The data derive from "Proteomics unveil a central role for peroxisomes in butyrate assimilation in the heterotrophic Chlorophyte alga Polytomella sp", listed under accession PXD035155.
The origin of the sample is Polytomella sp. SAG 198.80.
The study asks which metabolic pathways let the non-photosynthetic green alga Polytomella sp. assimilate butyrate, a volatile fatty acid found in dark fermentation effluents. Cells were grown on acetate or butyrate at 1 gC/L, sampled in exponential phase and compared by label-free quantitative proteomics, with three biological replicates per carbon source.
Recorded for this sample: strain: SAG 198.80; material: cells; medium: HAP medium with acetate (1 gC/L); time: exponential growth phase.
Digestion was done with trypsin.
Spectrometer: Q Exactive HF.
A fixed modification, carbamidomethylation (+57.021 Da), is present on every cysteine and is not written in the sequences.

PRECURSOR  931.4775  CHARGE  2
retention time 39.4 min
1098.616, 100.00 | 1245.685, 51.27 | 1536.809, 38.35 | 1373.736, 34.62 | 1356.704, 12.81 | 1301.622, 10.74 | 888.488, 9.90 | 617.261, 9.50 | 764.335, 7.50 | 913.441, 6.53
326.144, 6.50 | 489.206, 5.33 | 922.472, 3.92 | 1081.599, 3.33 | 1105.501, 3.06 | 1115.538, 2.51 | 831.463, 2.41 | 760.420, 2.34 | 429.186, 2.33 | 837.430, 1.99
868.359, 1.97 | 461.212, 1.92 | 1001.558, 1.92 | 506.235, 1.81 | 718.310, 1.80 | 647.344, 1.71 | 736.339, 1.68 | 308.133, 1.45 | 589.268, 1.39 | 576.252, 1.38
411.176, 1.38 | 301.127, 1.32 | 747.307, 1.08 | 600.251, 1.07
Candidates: {"STHYQFPIGAISSIANR": 0.99}
Elemental formula: C83H128N24O25; Monoisotopic mass: 1860.9482 Da; Explained intensity: 91%; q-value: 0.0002; Precursor neutral mass: 1860.940 Da; Residues the ladder does not order: S1-T2, S12-R17
Labelled peaks: int HY at 301.127 | b3-H2O at 308.133 | b3 at 326.144 | int HYQ at 429.186 | a4 at 461.212 | b4 at 489.206 | int HYQF at 576.252 | a5 at 589.268 | b5 at 617.261 | y6 at 647.344 | a6 at 736.339 | b6-NH3 at 747.307 | y7 at 760.420 | b6 at 764.335 | y8 at 831.463 | y15++ at 837.430 | y9 at 888.488 | precursor-H2O++ at 922.472 | y10 at 1001.558 | y11-NH3 at 1081.599 | y11 at 1098.616 | y12 at 1245.685 | y13-NH3 at 1356.704 | y13 at 1373.736 | y14 at 1536.809